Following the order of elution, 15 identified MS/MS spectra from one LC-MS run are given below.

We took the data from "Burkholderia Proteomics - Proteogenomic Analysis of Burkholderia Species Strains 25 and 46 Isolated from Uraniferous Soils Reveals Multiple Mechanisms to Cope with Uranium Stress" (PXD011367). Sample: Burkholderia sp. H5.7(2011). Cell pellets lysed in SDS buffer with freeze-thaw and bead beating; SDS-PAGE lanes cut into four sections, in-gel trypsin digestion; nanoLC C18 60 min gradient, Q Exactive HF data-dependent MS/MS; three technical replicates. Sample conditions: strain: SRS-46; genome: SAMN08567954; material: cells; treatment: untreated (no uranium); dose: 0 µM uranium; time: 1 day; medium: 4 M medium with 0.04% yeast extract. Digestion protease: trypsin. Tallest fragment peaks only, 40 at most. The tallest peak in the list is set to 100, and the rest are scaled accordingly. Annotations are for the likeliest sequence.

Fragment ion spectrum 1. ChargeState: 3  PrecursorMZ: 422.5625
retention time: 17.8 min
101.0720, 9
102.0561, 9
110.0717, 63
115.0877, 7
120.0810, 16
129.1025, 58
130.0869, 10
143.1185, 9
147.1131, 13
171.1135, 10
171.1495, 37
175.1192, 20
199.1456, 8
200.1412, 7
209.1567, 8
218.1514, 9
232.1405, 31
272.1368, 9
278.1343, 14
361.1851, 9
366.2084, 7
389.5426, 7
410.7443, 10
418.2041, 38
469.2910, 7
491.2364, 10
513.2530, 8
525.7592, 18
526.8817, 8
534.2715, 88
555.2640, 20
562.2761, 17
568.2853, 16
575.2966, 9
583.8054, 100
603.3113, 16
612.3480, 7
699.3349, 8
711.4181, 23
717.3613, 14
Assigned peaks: 102.0561 [E immonium] | 110.0717 [H immonium] | 171.1495 [a2] | 175.1192 [y1] | 199.1456 [b2] | 232.1405 [y2] | 278.1343 [y5(2+)] | 361.1851 [y3] | 389.5426 [y10(3+)] | 418.2041 [y4] | 469.2910 [b4] | 525.7592 [y9-NH3(2+)] | 534.2715 [y9(2+)] | 555.2640 [y5] | 575.2966 [y10-NH3(2+)] | 583.8054 [y10(2+)] | 711.4181 [b6]
Putative IDs:
- VVNRIEHGEGR, 99%

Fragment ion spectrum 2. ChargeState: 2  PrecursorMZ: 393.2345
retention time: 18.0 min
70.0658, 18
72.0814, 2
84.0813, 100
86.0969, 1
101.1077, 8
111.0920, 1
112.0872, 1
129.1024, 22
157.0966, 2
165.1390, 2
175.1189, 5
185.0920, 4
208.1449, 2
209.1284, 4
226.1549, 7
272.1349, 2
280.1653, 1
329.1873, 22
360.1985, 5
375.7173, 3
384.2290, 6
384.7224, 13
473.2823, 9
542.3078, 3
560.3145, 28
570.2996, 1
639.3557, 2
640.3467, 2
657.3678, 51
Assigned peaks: 70.0658 [P immonium] | 84.0813 [K-NH3 immonium] | 86.0969 [L/I immonium] | 101.1077 [a1] | 112.0872 [R-NH3 immonium] | 157.0966 [int PS-CO] | 175.1189 [y1] | 185.0920 [int PS] | 208.1449 [b2-H2O] | 209.1284 [b2-NH3] | 226.1549 [b2] | 272.1349 [y2-NH3] | 329.1873 [y6(2+)] | 360.1985 [y3] | 384.2290 [prec-H2O(2+)] | 384.7224 [prec-NH3(2+)] | 473.2823 [y4] | 542.3078 [y5-H2O] | 560.3145 [y5] | 639.3557 [y6-H2O] | 640.3467 [y6-NH3] | 657.3678 [y6]
Putative IDs:
- KPSLANR, 99%

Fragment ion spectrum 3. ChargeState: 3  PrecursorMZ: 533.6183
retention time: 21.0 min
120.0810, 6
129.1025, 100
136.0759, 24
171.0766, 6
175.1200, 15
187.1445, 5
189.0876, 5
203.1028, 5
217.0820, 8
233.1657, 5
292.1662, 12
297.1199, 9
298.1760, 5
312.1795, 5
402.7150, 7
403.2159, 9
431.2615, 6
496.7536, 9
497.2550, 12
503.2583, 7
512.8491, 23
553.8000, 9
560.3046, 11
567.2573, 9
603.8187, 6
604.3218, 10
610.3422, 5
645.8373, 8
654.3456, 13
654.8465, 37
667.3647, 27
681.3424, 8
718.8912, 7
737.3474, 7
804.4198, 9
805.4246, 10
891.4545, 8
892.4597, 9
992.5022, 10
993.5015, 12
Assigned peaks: 136.0759 [Y immonium] | 175.1200 [y1] | 292.1662 [b2] | 312.1795 [y2] | 402.7150 [y7(2+)] | 403.2159 [int TITS] | 496.7536 [y9(2+)] | 603.8187 [y11(2+)] | 610.3422 [y5] | 645.8373 [y12-NH3(2+)] | 654.3456 [y12(2+)] | 667.3647 [y6] | 804.4198 [y7] | 805.4246 [y7 M+1] | 891.4545 [y8] | 892.4597 [y8 M+1] | 992.5022 [y9] | 993.5015 [y9 M+1]
Putative IDs:
- YKTTITSHGGQIHR, 99%

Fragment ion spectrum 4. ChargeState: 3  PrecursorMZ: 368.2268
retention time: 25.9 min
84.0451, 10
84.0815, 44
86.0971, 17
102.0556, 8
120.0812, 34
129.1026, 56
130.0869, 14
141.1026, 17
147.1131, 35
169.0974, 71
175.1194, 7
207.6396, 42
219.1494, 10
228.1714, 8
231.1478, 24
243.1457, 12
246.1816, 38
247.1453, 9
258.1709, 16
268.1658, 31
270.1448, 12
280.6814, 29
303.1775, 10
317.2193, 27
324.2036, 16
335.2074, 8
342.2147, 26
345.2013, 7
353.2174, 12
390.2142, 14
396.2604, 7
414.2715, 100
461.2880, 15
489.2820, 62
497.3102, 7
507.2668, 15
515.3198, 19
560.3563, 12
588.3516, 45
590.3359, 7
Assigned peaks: 84.0815 [K-NH3 immonium] | 120.0812 [F immonium] | 129.1026 [y1-H2O] | 130.0869 [y1-NH3] | 141.1026 [int PA-CO] | 147.1131 [y1] | 169.0974 [int PA] | 207.6396 [y4(2+)] | 219.1494 [int VF-CO] | 228.1714 [y2-H2O] | 243.1457 [b3] | 246.1816 [y2] | 247.1453 [int VF] | 268.1658 [int PAV] | 270.1448 [int TPA] | 317.2193 [y3] | 324.2036 [b4-H2O] | 342.2147 [b4] | 345.2013 [b7(2+)] | 396.2604 [y4-H2O] | 414.2715 [y4] | 461.2880 [a5] | 489.2820 [b5] | 497.3102 [y5-H2O] | 515.3198 [y5] | 560.3563 [a6] | 588.3516 [b6]
Putative IDs:
- GGKVFVTPAVK, 99%

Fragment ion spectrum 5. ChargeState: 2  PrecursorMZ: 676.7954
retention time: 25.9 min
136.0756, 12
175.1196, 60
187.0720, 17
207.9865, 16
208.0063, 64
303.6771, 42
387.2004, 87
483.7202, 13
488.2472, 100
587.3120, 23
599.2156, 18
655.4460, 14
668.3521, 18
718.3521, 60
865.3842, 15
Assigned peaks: 175.1196 [y1] | 187.0720 [int GE] | 387.2004 [y3] | 483.7202 [y8(2+)] | 488.2472 [y4] | 587.3120 [y5] | 718.3521 [y6] | 865.3842 [y7]
Putative IDs:
- EAGETM(ox)MVTPDR, 99%

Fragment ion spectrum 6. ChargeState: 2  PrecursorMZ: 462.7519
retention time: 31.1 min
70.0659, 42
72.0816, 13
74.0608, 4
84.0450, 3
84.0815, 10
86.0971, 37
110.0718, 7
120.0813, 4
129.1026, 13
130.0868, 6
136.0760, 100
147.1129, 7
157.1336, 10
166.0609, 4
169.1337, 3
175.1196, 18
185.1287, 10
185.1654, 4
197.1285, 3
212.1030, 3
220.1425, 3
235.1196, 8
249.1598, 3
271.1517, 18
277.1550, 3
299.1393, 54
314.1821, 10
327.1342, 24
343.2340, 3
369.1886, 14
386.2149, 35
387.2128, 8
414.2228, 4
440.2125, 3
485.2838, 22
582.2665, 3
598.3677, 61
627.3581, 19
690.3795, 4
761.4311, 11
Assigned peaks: 70.0659 [P immonium] | 72.0816 [V immonium] | 86.0971 [L/I immonium] | 136.0760 [Y immonium] | 169.1337 [int VP-CO] | 175.1196 [y1] | 197.1285 [int VP] | 212.1030 [int PN] | 249.1598 [int YL-CO] | 271.1517 [y2-H2O] | 277.1550 [int YL] | 299.1393 [a2] | 327.1342 [b2] | 369.1886 [y3-NH3] | 386.2149 [y3] | 485.2838 [y4] | 598.3677 [y5] | 761.4311 [y6]
Putative IDs:
- YYLVPNR, 99%

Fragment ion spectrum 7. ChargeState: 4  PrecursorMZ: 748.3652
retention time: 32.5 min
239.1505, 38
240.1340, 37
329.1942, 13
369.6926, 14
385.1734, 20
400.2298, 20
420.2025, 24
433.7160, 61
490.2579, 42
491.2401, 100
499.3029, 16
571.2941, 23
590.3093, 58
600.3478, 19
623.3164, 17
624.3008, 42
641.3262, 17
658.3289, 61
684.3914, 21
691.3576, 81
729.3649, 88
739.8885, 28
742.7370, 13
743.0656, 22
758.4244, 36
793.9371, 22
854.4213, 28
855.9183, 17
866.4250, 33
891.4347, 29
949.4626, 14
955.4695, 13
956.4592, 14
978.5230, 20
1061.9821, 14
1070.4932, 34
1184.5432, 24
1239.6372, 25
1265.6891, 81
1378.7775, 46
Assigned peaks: 239.1505 [b2-H2O] | 240.1340 [b2-NH3] | 329.1942 [y3-CH4SO] | 369.6926 [b7(2+)] | 385.1734 [int PTDA] | 400.2298 [y4-CH4SO] | 623.3164 [b6-H2O] | 624.3008 [b6-NH3] | 641.3262 [b6] | 855.9183 [y15(2+)] | 891.4347 [y16(2+)] | 949.4626 [b9-NH3] | 955.4695 [y8] | 1061.9821 [y19-NH3(2+)] | 1070.4932 [y9] | 1184.5432 [y10]
Putative IDs:
- QKPTDAPIDNEANNGLKNDNYTIAM(ox)AR, 90%

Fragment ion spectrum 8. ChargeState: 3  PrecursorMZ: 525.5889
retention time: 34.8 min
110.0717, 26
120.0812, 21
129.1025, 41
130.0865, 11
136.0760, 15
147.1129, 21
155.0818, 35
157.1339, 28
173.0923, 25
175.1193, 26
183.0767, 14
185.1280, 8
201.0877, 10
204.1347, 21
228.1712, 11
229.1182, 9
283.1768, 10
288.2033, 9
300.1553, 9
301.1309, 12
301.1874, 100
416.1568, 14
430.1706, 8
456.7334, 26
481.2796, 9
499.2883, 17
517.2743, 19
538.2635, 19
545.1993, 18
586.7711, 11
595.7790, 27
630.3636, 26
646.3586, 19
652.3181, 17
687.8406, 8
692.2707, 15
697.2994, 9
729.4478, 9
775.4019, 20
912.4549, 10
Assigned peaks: 110.0717 [H immonium] | 120.0812 [F immonium] | 129.1025 [y1-H2O] | 130.0865 [y1-NH3] | 136.0760 [Y immonium] | 147.1129 [y1] | 155.0818 [int PG] | 157.1339 [int AL-CO] | 173.0923 [a2] | 183.0767 [b2-H2O] | 185.1280 [int AL] | 201.0877 [b2] | 204.1347 [y2] | 229.1182 [int LD] | 283.1768 [y3-H2O] | 300.1553 [int ALD] | 301.1309 [int YH] | 301.1874 [y3] | 416.1568 [int DYH] | 430.1706 [int YHE] | 456.7334 [y8(2+)] | 481.2796 [y5-H2O] | 499.2883 [y5] | 538.2635 [y9(2+)] | 545.1993 [int DYHE] | 586.7711 [y10-H2O(2+)] | 595.7790 [y10(2+)] | 646.3586 [y6] | 652.3181 [y11(2+)] | 687.8406 [y12(2+)] | 775.4019 [y7] | 912.4549 [y8]
Putative IDs:
- EAALDYHEFPTPGK, 99%

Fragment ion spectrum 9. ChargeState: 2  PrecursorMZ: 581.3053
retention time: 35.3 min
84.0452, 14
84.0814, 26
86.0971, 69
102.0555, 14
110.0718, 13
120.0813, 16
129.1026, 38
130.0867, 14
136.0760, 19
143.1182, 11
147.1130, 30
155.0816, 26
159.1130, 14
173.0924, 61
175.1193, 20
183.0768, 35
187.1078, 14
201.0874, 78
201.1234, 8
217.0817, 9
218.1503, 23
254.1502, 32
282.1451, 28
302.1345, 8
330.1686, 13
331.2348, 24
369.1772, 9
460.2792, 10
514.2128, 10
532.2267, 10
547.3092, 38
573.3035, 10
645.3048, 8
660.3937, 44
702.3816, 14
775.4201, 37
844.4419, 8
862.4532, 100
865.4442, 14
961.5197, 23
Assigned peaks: 84.0452 [E-H2O immonium] | 84.0814 [K-NH3 immonium] | 86.0971 [L/I immonium] | 102.0555 [a1] | 129.1026 [y1-H2O] | 130.0867 [y1-NH3] | 147.1130 [y1] | 159.1130 [int VS-CO] | 173.0924 [a2] | 183.0768 [b2-H2O] | 187.1078 [int VS] | 201.0874 [b2] | 201.1234 [y2-NH3] | 217.0817 [int SE] | 218.1503 [y2] | 282.1451 [b3-H2O] | 302.1345 [int VSD] | 330.1686 [int LSE] | 331.2348 [y3] | 369.1772 [b4-H2O] | 460.2792 [y4] | 547.3092 [y5] | 660.3937 [y6] | 775.4201 [y7] | 844.4419 [y8-H2O] | 862.4532 [y8] | 961.5197 [y9]
Putative IDs:
- EAVSDLSELAK, 99%

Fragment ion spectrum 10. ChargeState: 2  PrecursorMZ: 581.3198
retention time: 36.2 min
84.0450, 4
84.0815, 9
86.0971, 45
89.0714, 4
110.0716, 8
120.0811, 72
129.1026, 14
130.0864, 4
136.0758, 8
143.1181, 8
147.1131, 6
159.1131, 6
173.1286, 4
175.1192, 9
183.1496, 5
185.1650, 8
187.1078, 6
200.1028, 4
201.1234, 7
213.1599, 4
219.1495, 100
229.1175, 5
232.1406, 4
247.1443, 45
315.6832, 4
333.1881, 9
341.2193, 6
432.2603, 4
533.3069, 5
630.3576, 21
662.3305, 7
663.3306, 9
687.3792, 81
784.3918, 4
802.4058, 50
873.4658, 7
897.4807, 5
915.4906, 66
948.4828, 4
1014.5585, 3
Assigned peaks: 86.0971 [L/I immonium] | 120.0811 [F immonium] | 173.1286 [int TV-CO] | 175.1192 [y1] | 185.1650 [int VL-CO] | 201.1234 [int TV] | 213.1599 [int VL] | 219.1495 [a2] | 229.1175 [int LD] | 232.1406 [y2] | 247.1443 [b2] | 315.6832 [y6(2+)] | 333.1881 [y3] | 432.2603 [y4] | 533.3069 [y5] | 630.3576 [y6] | 687.3792 [y7] | 784.3918 [y8-H2O] | 802.4058 [y8] | 897.4807 [y9-H2O] | 915.4906 [y9] | 1014.5585 [y10]
Putative IDs:
- FVLDGPTVTGR, 99%

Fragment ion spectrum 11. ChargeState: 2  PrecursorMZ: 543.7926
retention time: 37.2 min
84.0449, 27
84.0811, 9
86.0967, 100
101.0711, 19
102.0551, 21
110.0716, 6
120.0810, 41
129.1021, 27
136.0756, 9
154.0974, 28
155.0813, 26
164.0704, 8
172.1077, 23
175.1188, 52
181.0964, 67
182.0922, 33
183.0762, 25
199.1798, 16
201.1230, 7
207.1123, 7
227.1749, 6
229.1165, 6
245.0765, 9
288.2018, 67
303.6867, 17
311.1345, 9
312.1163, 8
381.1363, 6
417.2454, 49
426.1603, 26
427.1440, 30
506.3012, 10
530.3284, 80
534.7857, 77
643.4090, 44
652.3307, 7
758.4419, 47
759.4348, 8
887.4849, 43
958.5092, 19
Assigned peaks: 84.0449 [E-H2O immonium] | 86.0967 [L/I immonium] | 101.0711 [a1] | 102.0551 [E immonium] | 172.1077 [a2] | 175.1188 [y1] | 182.0922 [b2-H2O] | 183.0762 [b2-NH3] | 199.1798 [int IL-CO] | 201.1230 [int DI-CO] | 227.1749 [int IL] | 229.1165 [int DI] | 245.0765 [int ED] | 288.2018 [y2] | 311.1345 [b3-H2O] | 312.1163 [b3-NH3] | 417.2454 [y3] | 426.1603 [b4-H2O] | 427.1440 [b4-NH3] | 530.3284 [y4] | 534.7857 [prec-H2O(2+)] | 643.4090 [y5] | 652.3307 [b6-H2O] | 758.4419 [y6] | 887.4849 [y7] | 958.5092 [y8]
Putative IDs:
- QAEDILEIR, 99%

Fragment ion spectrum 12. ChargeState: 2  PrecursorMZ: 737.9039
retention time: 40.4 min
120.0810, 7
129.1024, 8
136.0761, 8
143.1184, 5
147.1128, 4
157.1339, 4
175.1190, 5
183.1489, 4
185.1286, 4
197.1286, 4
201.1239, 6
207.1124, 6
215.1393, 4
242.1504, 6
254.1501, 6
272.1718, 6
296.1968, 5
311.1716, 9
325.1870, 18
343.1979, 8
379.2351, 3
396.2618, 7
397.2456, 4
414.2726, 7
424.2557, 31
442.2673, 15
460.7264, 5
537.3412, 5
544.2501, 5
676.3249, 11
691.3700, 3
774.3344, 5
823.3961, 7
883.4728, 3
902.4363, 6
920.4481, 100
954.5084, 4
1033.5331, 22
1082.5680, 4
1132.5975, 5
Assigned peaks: 120.0810 [F immonium] | 129.1024 [y1-H2O] | 147.1128 [y1] | 197.1286 [int LT-H2O] | 201.1239 [int TV] | 215.1393 [int LT] | 242.1504 [b3] | 325.1870 [b4-H2O] | 343.1979 [b4] | 414.2726 [a5] | 424.2557 [b5-H2O] | 442.2673 [b5] | 460.7264 [y9(2+)] | 537.3412 [b6-H2O] | 544.2501 [int PFGGGQ] | 676.3249 [y7] | 823.3961 [y8] | 902.4363 [y9-H2O] | 920.4481 [y9] | 1033.5331 [y10] | 1132.5975 [y11]
Putative IDs:
- AGLTVIPFGGGQTEK, 99%

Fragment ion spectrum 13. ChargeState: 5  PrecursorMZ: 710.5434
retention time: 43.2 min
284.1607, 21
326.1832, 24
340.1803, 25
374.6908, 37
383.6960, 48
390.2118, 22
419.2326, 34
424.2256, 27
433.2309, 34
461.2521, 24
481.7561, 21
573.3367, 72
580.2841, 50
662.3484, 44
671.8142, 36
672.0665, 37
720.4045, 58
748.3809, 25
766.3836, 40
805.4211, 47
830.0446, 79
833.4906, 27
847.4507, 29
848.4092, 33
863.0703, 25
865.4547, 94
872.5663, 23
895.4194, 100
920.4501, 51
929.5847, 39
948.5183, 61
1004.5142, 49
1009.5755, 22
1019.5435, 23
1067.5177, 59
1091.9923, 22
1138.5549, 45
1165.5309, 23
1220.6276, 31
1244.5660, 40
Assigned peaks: 284.1607 [int SVP] | 340.1803 [b6(2+)] | 374.6908 [b7-H2O(2+)] | 383.6960 [b7(2+)] | 390.2118 [y3] | 424.2256 [b8-H2O(2+)] | 433.2309 [b8(2+)] | 461.2521 [y4] | 481.7561 [b9(2+)] | 580.2841 [b5] | 748.3809 [b7-H2O] | 766.3836 [b7] | 805.4211 [y8] | 830.0446 [y23(3+)] | 847.4507 [b8-H2O] | 863.0703 [y24(3+)] | 865.4547 [b8] | 895.4194 [y25(3+)] | 920.4501 [y9] | 1067.5177 [y10] | 1091.9923 [y20(2+)] | 1138.5549 [y11] | 1165.5309 [y21(2+)] | 1244.5660 [y23(2+)]
Putative IDs:
- GKEQHVSVPVSAFDEDKFESGHAFDGSSIAGWK, 90%

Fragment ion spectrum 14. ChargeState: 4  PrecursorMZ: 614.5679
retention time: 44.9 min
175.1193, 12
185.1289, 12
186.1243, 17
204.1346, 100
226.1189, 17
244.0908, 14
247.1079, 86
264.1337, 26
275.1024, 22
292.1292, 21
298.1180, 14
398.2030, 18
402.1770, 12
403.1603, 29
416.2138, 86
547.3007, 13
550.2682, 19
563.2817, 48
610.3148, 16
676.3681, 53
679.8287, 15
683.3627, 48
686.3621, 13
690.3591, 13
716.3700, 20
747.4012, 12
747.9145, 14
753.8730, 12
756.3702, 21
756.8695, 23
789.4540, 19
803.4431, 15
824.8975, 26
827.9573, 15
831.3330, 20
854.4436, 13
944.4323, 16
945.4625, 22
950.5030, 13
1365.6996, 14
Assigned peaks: 186.1243 [y2-H2O] | 204.1346 [y2] | 226.1189 [int PQ] | 244.0908 [int EN] | 264.1337 [a2] | 275.1024 [b2-NH3] | 292.1292 [b2] | 398.2030 [y4-H2O] | 402.1770 [b3-H2O] | 403.1603 [b3-NH3] | 416.2138 [y4] | 563.2817 [y5] | 610.3148 [prec-NH3(4+)] | 676.3681 [y6] | 683.3627 [y12(2+)] | 690.3591 [int PQVDHI] | 756.3702 [b12-H2O(2+)] | 756.8695 [b12-H2O(2+) M+1] | 789.4540 [y7] | 824.8975 [b13-H2O(2+)] | 944.4323 [b7-H2O]
Putative IDs:
- QYQWENIKPQVDHIIFPDGK, 90%

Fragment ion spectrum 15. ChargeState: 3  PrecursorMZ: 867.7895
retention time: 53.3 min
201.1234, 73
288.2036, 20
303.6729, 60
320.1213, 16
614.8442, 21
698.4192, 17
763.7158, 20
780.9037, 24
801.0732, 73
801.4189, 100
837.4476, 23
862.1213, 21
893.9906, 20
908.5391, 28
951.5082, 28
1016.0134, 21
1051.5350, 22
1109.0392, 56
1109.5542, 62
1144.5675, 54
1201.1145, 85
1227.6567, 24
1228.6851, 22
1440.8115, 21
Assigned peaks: 201.1234 [b2] | 288.2036 [y2] | 780.9037 [y15(2+)] | 801.0732 [y23(3+)] | 837.4476 [y16(2+)] | 862.1213 [prec-NH3(3+)] | 893.9906 [y17(2+)] | 951.5082 [y18(2+)] | 1016.0134 [y19(2+)] | 1051.5350 [y20(2+)] | 1109.0392 [y21(2+)] | 1144.5675 [y22(2+)] | 1201.1145 [y23(2+)]
Putative IDs:
- TVLADAEDLLKQAASSTGDRAAELR, 90%